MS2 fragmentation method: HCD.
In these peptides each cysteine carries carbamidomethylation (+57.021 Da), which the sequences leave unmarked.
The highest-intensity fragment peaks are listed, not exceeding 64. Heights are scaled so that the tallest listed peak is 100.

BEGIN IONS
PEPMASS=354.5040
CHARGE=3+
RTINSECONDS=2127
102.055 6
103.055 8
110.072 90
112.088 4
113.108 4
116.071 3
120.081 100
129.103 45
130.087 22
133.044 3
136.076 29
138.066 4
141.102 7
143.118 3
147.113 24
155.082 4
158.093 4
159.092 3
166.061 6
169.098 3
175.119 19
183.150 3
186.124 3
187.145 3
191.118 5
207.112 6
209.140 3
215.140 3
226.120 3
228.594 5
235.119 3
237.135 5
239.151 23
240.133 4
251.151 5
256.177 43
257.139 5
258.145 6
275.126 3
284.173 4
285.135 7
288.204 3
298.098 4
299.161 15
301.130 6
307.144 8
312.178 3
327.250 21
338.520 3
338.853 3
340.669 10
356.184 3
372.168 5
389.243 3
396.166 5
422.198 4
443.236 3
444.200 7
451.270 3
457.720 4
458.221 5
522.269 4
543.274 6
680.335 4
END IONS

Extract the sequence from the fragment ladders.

Since the precursor at m/z 354.5040 has charge 3+, its neutral mass is 1060.490 Da.

y ladder, read from the C-terminal end, beginning with water plus a proton (19.018):
y1 147.113: +128.095 = K
y2 307.144: +160.031 = C(+57.02)
y3 444.200: +137.056 = H
y4 543.274: +99.074 = V
y5 680.335: +137.061 = H
Last y ion to MH+: 381.16 = residues left unassigned

Combined: {381.16}HVHCK. These steps give only the mass of each gap.

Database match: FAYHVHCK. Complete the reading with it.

FAY weighs 381.169, for the gap of 381.16.
Peptide mass: 1060.491 Da (calculated).

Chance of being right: 99%
Ions assigned: 147.113 y1, 307.144 y2, 444.200 y3, 543.274 y4, 680.335 y5, 340.669 y5^2+, 422.198 y6^2+, 457.720 y7^2+, 129.103 y1-H2O, 130.087 y1-NH3, 191.118 a2, 209.140 int(HV-CO), 237.135 int(HV), 298.098 int(HC), 301.130 int(YH), 372.168 int(AYH), 110.072 imm(H), 120.081 imm(F), 133.044 imm(C(cam)), 136.076 imm(Y)